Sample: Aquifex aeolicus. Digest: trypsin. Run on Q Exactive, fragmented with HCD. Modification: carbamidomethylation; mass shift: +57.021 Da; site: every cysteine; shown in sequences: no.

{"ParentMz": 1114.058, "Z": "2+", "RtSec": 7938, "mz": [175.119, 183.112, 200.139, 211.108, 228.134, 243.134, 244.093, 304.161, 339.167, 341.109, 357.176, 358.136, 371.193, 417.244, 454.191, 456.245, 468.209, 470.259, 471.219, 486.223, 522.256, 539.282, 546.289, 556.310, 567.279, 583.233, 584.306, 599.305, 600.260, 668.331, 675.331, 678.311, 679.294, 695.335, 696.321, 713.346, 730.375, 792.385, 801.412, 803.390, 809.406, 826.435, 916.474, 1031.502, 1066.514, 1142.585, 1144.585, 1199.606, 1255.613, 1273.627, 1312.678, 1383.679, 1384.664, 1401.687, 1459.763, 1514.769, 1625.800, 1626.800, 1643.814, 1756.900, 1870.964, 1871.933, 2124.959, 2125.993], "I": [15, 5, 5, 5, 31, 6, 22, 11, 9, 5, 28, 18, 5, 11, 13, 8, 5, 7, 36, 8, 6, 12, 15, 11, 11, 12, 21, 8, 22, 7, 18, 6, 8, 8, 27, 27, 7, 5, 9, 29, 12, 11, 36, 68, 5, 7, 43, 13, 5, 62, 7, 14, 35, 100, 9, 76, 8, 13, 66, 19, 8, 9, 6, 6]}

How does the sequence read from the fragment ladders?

The uncharged mass of the precursor at m/z 1114.058 (2+) is 2226.101 Da.

y series, read from the C-terminus, beginning at water plus a proton (19.018):
y1 175.119: +156.101 = R
y2 304.161: +129.042 = E
y3 417.244: +113.083 = L/I
y4 546.289: +129.045 = E
y5 675.331: +129.042 = E
y6 803.390: +128.059 = Q
y7 916.474: +113.084 = L/I
y8 1031.502: +115.028 = D
y9 1144.585: +113.083 = L/I
y10 1273.627: +129.042 = E
y11 1401.687: +128.060 = Q
y12 1514.769: +113.082 = L/I
y13 1643.814: +129.045 = E
y14 1756.900: +113.086 = L/I
Last y ion to MH+: 470.21 = a gap, left open

The b series goes from the N-terminus, and its starting value is a proton (1.007):
b2 228.134: +227.127 = a gap that could be A + R, or L/I + N, or Q + V
b3 357.176: +129.042 = E
b4 471.219: +114.043 = N
b5 584.306: +113.087 = L/I
b6 713.346: +129.040 = E
b7 826.435: +113.089 = L/I

From these steps alone: [gap 227.127]ENLELQELDLQEELER. L = Leu or Ile.

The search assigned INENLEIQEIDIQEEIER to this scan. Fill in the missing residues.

The gap of 227.127 is IN, calculated 227.127.
The peptide's calculated mass is 2226.102 Da.

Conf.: 0.99
Identified fragments:
y11 1401.687
y12 1514.769
y8 1031.502
y13 1643.814
y10 1273.627
y9 1144.585
b4 471.219
y7 916.474
y11-NH3 1384.664
b2 228.134
y6 803.390
b3 357.176
b6-NH3 696.321
b6 713.346
int NE 244.093
b5 584.306
y14 1756.900
y5 675.331
int NEN 358.136
y1 175.119
y4 546.289
y11-H2O 1383.679
y13-NH3 1626.800
b4-NH3 454.191
b7-NH3 809.406
y2 304.161
b5-NH3 567.279
a5 556.310
b7 826.435
y3 417.244
b3-H2O 339.167
b6-H2O 695.335
y13-H2O 1625.800
int ENLE 486.223
int NLEI 470.259
int LE 243.134
y10-H2O 1255.613
a2 200.139
int EIQ 371.193
b9-NH3 1066.514
b2-NH3 211.108